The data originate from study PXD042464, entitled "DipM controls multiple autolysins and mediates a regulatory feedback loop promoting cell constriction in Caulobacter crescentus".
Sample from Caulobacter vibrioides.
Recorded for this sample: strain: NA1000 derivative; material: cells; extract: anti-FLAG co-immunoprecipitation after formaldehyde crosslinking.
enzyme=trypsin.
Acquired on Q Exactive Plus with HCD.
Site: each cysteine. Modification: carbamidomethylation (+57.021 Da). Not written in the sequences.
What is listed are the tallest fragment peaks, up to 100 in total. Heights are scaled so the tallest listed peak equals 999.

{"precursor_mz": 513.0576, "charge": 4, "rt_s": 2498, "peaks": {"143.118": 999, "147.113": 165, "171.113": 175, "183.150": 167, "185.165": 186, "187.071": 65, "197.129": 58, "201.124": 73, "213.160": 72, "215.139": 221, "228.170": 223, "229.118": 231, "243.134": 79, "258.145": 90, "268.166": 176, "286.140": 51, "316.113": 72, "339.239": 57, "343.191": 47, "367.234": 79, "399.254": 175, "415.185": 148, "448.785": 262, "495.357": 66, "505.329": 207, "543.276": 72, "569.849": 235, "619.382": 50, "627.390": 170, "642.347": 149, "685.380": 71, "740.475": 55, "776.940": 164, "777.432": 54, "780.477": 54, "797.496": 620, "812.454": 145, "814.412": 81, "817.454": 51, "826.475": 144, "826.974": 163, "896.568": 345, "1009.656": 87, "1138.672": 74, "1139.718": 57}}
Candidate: GIVKVGEEVEIVGIRPVQK (very high)
Elemental formula: C92H161N25O27
Calculated monoisotopic mass: 2048.1994 Da
Explained intensity: 85%
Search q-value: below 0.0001
Source protein: Elongation factor Tu (tufA, Q99QM0)
Position in protein: 237-255
Taxon: Caulobacter vibrioides
Observed mass: 2048.201 Da
Residues the ladder does not order: G1-I2, V3-K4, G6-E8, R15-Q18
Fragment assignments:
143.118 a2
147.113 y1
171.113 b2
185.165 int(IV-CO)
187.071 int(GE)
197.129 int(PV)
201.124 int(EV-CO)
213.160 int(IV)
215.139 int(EI-CO)
228.170 int(VK)
229.118 int(EV)
243.134 int(EI)
258.145 y2-NH3
286.140 int(VGE)
316.113 int(GEE)
399.254 y7++
415.185 int(VGEE)
448.785 y8++
505.329 y9++
569.849 y10++
619.382 y11++
627.390 y5
740.475 y6
776.940 y14++
780.477 y7-NH3
797.496 y7
812.454 b8
817.454 y15-H2O++
826.475 y15++
826.974 y15++ 13C
896.568 y8
1009.656 y9
1138.672 y10